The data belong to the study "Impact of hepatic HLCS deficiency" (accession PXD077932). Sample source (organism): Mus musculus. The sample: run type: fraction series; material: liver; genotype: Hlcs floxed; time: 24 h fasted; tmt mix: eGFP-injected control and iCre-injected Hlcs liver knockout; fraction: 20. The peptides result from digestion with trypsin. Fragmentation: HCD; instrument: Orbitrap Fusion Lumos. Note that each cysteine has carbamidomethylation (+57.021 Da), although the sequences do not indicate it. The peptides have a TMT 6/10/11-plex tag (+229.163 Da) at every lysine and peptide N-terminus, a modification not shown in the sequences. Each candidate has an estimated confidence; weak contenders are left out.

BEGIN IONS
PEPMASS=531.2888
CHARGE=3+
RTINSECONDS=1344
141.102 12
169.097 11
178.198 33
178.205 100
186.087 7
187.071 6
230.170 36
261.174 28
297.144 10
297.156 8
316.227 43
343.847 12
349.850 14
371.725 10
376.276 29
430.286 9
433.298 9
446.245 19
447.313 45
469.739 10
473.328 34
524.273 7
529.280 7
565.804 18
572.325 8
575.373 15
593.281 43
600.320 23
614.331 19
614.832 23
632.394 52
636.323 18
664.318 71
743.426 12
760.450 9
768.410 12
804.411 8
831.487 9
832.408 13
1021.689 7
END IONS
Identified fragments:
ion	m/z
whole tag	230.17
int(PAQ)	297.16
y2-NH3	430.29
b2	446.25
y2	447.31
b3-CH4SO	529.28
y3	575.37
b3	593.28
b4-CH4SO	600.32
y4	632.39
a4	636.32
b4	664.32
y5-NH3	743.43
y5	760.45
b6-CH4SO	768.41
a6	804.41
y6	831.49
b6	832.41
Top hit: SEM(ox)APAQGQKA, probability 0.99
Chemical formula: C61[13C]8H116N16[15N]2O22S
Precursor mass error: +0.3 ppm
Explained intensity: 48%
Bond coverage: 8 of 10
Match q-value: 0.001
Observed mass: 1590.845 Da
Cleavage: one end was not made by the enzyme